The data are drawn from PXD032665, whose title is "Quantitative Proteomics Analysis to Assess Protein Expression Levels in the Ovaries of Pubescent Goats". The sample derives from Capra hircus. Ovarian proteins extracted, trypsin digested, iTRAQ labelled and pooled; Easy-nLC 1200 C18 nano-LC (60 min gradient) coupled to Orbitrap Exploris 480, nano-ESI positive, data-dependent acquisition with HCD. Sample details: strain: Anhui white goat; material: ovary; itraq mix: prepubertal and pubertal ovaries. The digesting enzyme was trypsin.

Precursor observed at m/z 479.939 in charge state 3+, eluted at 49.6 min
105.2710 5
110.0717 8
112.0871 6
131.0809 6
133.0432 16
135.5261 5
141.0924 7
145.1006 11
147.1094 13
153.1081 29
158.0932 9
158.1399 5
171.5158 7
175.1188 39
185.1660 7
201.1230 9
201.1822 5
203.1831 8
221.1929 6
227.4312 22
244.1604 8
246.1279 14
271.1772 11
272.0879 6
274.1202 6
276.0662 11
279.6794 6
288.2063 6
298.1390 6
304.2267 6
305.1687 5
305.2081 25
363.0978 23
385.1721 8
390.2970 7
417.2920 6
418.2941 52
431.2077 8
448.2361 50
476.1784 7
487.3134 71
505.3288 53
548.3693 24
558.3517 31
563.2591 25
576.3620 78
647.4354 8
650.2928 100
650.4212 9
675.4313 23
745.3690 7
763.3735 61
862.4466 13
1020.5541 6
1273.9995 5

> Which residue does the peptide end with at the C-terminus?
Arginine, i.e. R.

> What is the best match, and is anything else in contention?
1) [+304.2054]-LSAVLSDC[+57.0215]IR, probability 99%

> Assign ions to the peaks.
ion	m/z
imm. R-17	112.0871
imm. C(cam)	133.0432
y1-17	158.0932
y1	175.1188
internal LS	201.1230
internal C[+57.0215]I-28	246.1279
y2-17	271.1772
internal C[+57.0215]I	274.1202
internal DC[+57.0215]	276.0662
y2	288.2063
internal SDC[+57.0215]	363.0978
a1	390.2970
b1	418.2941
y3-17	431.2077
y3	448.2361
internal LSDC[+57.0215]	476.1784
b2-18	487.3134
b2	505.3288
a3	548.3693
b3-18	558.3517
y4	563.2591
b3	576.3620
a4	647.4354
y5	650.2928
b4	675.4313
y6-18	745.3690
y6	763.3735
y7	862.4466